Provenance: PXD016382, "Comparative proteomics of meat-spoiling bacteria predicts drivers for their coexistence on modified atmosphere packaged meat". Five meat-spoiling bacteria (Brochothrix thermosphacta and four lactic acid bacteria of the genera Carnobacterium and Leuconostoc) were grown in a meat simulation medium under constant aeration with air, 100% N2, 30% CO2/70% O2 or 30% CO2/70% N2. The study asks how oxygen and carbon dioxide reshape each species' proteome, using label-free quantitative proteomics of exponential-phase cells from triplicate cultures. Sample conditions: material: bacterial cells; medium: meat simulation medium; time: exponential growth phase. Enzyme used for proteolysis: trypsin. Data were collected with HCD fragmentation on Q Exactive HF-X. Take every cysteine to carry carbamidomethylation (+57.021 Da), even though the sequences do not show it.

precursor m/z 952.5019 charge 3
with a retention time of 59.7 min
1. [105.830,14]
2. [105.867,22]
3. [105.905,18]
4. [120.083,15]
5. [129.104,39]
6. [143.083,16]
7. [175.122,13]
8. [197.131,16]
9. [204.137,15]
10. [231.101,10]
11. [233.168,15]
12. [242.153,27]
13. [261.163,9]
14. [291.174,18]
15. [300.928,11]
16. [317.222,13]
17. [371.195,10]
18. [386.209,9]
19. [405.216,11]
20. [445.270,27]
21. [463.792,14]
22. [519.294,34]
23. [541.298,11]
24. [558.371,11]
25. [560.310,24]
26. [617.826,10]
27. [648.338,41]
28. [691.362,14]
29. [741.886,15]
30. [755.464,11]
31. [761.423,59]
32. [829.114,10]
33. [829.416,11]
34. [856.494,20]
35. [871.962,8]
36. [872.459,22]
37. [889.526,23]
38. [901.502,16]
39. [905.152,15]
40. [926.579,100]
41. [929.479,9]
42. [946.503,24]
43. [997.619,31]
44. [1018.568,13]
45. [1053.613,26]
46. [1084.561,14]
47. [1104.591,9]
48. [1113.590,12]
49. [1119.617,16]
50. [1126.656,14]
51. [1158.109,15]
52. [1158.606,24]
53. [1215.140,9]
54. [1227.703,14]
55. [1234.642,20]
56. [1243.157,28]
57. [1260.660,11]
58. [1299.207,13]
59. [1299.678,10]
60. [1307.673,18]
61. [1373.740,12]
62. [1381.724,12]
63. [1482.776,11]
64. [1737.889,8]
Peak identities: [(761.423, "y7"), (648.338, "y6"), (519.294, "y5"), (1243.157, "y22++"), (242.153, "b3"), (445.270, "y8++"), (1158.606, "y20++ isotope"), (946.503, "p-H2O+++"), (560.310, "y10++"), (889.526, "y8"), (1234.642, "y11"), (1307.673, "y23++"), (1119.617, "y10"), (901.502, "b9"), (143.083, "b2"), (741.886, "y13++"), (1158.109, "y20++"), (233.168, "int LF-CO"), (120.083, "imm(F)"), (1084.561, "y19++"), (691.362, "y12++"), (1018.568, "y9"), (175.122, "y1"), (1373.740, "b13"), (1113.590, "b11"), (1381.724, "y12"), (541.298, "b6"), (1482.776, "y13"), (1260.660, "b12"), (231.101, "int TE"), (371.195, "b4"), (617.826, "y11++"), (261.163, "int LF"), (929.479, "y16++"), (1104.591, "b20++"), (871.962, "y15++")]
Best match: AAVEGLFGRPDFITFDTEKLEGSLSR (0.99)
Mods: none | Theoretical neutral mass: 2854.4501 Da | Precursor error: +11.8 ppm | Matched intensity: 55% | Bonds covered: 19 of 25 | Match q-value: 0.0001 | Taxon: Carnobacterium maltaromaticum | Residues the ladder does not order: G5-L6, G8-R9, G22-S25